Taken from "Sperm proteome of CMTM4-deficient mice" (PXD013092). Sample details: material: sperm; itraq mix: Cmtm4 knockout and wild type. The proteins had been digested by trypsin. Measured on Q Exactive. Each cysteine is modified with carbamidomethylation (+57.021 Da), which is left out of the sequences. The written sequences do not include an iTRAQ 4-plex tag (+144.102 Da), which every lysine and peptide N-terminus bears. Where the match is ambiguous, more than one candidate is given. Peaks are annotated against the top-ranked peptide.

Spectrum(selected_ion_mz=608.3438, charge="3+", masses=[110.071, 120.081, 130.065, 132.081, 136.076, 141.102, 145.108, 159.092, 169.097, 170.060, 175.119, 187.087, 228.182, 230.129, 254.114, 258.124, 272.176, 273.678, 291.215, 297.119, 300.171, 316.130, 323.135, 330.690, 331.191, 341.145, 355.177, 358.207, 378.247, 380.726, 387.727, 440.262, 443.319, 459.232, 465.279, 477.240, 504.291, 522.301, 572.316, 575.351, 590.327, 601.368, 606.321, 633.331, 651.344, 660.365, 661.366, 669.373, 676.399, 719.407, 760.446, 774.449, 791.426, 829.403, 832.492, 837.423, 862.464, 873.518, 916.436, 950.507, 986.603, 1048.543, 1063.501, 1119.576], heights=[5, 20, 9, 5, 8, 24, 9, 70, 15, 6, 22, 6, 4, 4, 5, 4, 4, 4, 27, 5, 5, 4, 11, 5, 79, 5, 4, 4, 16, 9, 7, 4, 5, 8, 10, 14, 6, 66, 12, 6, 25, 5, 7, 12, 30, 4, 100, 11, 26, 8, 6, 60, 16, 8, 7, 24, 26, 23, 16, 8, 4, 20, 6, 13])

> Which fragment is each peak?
[(291.215, "y1"), (378.247, "y2"), (465.279, "y3"), (522.301, "y4"), (651.344, "y5"), (837.423, "y6"), (950.507, "y7"), (477.240, "b4"), (590.327, "b5"), (661.366, "b6"), (774.449, "b7"), (873.518, "b8"), (986.603, "b9"), (504.291, "y4-H2O"), (633.331, "y5-H2O"), (459.232, "b4-H2O"), (572.316, "b5-H2O"), (272.176, "int(LW-CO)"), (300.171, "int(LW)"), (316.130, "int(WE)"), (159.092, "W immonium"), (145.108, "intact tag")]

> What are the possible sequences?
GSTSIALVLWEGSSK (prob. 99%)

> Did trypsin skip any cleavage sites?
No.

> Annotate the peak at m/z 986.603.
m/z 986.603 corresponds to b9, i.e. the first 9 residues (GSTSIALVL), charge 1+.

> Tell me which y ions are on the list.
y1, y2, y3, y4, y5, y6 and y7.

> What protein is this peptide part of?
Cation channel sperm-associated auxiliary subunit beta (Catsperb, A2RTF1), residues 803 to 817.